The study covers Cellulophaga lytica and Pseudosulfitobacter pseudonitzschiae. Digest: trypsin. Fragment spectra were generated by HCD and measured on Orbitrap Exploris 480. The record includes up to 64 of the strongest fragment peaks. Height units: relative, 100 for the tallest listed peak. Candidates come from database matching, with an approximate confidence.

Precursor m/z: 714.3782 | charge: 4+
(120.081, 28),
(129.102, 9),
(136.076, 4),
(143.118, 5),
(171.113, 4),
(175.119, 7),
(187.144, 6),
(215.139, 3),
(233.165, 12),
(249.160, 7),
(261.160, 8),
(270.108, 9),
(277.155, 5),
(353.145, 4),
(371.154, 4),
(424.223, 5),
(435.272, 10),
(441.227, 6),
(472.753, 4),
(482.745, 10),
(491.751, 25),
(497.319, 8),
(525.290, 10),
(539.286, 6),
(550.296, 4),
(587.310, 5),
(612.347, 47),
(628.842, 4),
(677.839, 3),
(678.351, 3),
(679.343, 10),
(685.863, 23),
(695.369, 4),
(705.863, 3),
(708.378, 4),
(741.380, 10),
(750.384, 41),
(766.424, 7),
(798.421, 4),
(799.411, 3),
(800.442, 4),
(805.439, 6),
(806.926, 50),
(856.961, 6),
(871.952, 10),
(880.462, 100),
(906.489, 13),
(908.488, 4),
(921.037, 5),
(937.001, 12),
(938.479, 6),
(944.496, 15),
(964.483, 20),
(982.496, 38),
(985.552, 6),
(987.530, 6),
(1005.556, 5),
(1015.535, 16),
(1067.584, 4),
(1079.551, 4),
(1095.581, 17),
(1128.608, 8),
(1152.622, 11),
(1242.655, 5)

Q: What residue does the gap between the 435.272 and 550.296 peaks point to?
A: The residue mass of aspartate (D) is 115.027, which matches the gap of 115.024.

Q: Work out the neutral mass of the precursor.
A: 2853.484 Da, calculated as (m/z − 1.00728) × 4.

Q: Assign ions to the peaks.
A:
y14++	880.462
y13++	806.926
b5	612.347
y12++	750.384
b9	982.496
b2-NH3++	120.081
b9++	491.751
y11++	685.863
b9-H2O	964.483
b10	1095.581
y8	1015.535
y7	944.496
y15++	937.001
internal IF-CO	233.165
y3	435.272
y5	679.343
b9-H2O++	482.745
y12-H2O++	741.380
y14-NH3++	871.952
internal DPG	270.108
b4	497.319
internal IF	261.160
y9	1128.608
y1	175.119
b4++	249.160
b7	766.424
b8++	441.227
internal TI-CO	187.144
y16++	987.530
b10-H2O++	539.286
b11	1242.655
y14+++	587.310
y4	550.296
a10	1067.584
y13-NH3++	798.421
internal PGDT	371.154
y10++	628.842
y7++	472.753
internal TI	215.139

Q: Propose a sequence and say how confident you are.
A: VRIQDPGDTIFLENQLAHKEDFIR
Chance of being right: 99%
Lower-ranked matches: none
Probably co-isolated: YIFVTGGVTSSLGK, 2+, precursor 714.89. Ions: b2 277.155, b3 424.223, y9 805.439, y10 906.489, y11 1005.556, y12 1152.622